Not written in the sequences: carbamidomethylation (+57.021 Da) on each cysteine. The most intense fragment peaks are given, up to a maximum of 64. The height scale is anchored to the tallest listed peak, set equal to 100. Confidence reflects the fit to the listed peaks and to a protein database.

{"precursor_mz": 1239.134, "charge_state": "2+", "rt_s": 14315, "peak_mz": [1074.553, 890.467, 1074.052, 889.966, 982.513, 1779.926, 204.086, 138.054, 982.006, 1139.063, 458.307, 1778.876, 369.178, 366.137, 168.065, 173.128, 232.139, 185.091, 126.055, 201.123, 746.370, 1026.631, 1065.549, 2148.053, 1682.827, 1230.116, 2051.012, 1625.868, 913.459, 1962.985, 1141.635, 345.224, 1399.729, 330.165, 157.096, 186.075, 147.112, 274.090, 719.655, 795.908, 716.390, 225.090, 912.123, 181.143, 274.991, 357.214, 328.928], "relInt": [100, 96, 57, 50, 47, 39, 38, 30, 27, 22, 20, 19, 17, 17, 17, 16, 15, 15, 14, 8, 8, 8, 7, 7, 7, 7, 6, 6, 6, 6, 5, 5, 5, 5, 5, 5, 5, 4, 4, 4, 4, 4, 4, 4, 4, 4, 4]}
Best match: SLEPSPSPGPQEEDGEVALVLLGR at M+1
Certainty: highly likely
Competing matches: none found
Modifications: none
Elemental formula: C107H174N28O39
Measured neutral mass: 2476.253 Da (M+1 peak)
Order not shown by the fragments: S1-L2, P4-S5, P6-S7, P8-Q11, E12-D14, G15-V20, G23-R24
Fragment assignments: 1074.55 y(21)++ iso1 | 890.47 y(17)++ iso1 | 1074.05 y(21)++ | 889.97 y(17)++ | 982.51 y(19)++ iso1 | 982.01 y(19)++ | 458.31 y(4) | 369.18 internal-PSPS | 173.13 a(2) | 232.14 y(2) | 201.12 b(2) | 1026.63 y(10) | 1065.55 y(21)-NH3++ | 1230.12 prec-NH3++ | 1962.99 y(19) | 345.22 y(3) | 1399.73 y(13) | 330.17 b(3)

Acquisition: The sample was sourced from Homo sapiens. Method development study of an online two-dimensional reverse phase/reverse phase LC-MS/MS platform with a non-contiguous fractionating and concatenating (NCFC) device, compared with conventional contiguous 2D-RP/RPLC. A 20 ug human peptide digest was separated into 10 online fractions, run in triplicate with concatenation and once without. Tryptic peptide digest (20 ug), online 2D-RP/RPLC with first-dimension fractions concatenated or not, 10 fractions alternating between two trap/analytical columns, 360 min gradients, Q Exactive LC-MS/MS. The sample: fraction: 04. Protease used: trypsin. Ion dissociation was performed by HCD.